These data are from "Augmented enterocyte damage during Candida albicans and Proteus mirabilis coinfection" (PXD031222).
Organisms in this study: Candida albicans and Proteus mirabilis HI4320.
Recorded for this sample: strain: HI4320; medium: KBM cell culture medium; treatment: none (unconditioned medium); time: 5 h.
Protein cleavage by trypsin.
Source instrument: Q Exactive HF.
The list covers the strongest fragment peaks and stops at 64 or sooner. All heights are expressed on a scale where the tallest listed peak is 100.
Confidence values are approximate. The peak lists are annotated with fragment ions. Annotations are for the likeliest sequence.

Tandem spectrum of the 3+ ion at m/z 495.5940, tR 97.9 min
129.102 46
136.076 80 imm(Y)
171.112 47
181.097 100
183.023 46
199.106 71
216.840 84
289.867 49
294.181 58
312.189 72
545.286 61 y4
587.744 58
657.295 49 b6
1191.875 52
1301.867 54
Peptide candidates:
1. HGLDAYVALPIC(cam)R | about even, 60%
Measured neutral mass: 1483.760 Da